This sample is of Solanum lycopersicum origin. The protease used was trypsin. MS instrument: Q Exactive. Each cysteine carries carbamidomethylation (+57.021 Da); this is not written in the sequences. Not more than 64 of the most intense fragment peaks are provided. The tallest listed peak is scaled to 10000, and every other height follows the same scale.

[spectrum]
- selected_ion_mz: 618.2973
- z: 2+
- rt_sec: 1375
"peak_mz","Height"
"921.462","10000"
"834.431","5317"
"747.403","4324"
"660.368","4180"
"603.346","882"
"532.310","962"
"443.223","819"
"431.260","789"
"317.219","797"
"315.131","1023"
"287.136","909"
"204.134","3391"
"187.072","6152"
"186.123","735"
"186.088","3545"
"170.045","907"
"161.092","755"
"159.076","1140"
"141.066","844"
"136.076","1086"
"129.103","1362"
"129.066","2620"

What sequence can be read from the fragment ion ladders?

The precursor m/z of 618.2973 at charge 2+ translates to a neutral mass of 1234.580 Da.

y ladder (C-terminus first), start = water + proton (19.018):
y2 204.134: +185.116 = possibly G + K
y3 317.219: +113.085 = L/I
y4 431.260: +114.041 = N
y5 532.310: +101.050 = T
y6 603.346: +71.036 = A
y7 660.368: +57.022 = G
y8 747.403: +87.035 = S
y9 834.431: +87.028 = S
y10 921.462: +87.031 = S
What remains between the final y ion and the whole peptide (MH+)? 314.13 = possibly Q + W

With a proton (1.007) as the starting point, the b ladder from the N-terminus reads:
b? 129.066: +128.059 = possibly Q, or A + G
b? 186.088: +57.022 = G
b? 315.131: +129.043 = E

Result: (128.059 Da)GESSSGATNL(185.116 Da), incomplete where a mass is shown. Read L as L or I.

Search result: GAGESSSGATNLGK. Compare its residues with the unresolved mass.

- GA: calculated 128.059, observed 128.059
- GK: calculated 185.116, observed 185.116
The whole peptide comes to 1234.579 Da, against 1234.580 measured.

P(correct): 99%
Annotated peaks:
| m/z | ion |
|---|---|
| 921.462 | y10 |
| 187.072 | int. GE |
| 834.431 | y9 |
| 747.403 | y8 |
| 660.368 | y7 |
| 186.088 | b3 |
| 204.134 | y2 |
| 129.066 | b2 |
| 129.103 | y1-H2O |
| 159.076 | int. GE-CO |
| 315.131 | b4 |
| 532.310 | y5 |
| 287.136 | a4 |
| 603.346 | y6 |
| 317.219 | y3 |
| 431.260 | y4 |
| 186.123 | y2-H2O |